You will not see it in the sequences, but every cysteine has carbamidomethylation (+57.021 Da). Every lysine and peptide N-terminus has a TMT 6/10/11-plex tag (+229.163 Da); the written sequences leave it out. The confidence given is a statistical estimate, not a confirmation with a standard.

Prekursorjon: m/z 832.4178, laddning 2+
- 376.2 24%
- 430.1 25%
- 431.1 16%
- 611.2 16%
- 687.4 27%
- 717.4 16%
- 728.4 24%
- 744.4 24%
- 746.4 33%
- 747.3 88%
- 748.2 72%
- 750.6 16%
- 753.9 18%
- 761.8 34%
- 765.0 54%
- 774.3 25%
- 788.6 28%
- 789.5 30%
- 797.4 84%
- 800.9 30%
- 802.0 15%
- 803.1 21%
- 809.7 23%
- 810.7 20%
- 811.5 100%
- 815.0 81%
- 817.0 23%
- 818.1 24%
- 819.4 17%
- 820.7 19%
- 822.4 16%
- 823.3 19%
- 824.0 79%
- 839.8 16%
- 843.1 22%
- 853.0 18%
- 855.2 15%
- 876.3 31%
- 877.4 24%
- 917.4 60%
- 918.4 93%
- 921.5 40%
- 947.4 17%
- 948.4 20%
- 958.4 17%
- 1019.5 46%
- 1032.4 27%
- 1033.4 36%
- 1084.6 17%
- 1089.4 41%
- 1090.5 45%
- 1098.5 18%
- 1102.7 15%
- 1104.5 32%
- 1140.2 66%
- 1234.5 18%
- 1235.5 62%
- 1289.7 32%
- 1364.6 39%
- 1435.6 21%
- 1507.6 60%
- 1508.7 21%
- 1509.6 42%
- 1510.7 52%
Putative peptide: AEMADQ[Deamidated]AAAWLTR
ID confidence: near certain
PTMs: deamidation on Q6
Elemental formula: C69[13C]4H115N18[15N]O23S
Precursor mass error: -1.7 ppm
Explained intensity: 17%
Bond coverage: 6 of 12
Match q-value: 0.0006
Source protein: Complement C4-B (C4B, P0C0L5)
Species: Homo sapiens
Order taken from the database: A1-E2, M3-A4, W10-R13
Peaks accounted for: y6 (717.4) | y7 +A (788.6) | y8 +Q[Deamidated] (917.4) | y9 +D (1032.4) | y11 +MA (1234.5) | b2 +AE (430.1) | b5 +MAD (747.3) | b6 +Q[Deamidated] (876.3) | b7 +A (947.4) | b9 +AA (1089.4) | parent-H2O^2+ (823.3)

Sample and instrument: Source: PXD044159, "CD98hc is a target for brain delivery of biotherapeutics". The sample was obtained from Homo sapiens. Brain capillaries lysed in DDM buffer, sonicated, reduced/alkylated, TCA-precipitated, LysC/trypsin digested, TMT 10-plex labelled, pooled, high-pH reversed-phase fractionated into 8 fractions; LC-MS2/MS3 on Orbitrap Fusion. The enzyme used for digestion was trypsin. Spectra were acquired by CID fragmentation; the instrument was Orbitrap Fusion. Low-resolution MS/MS; allow 0.5 m/z on fragment masses.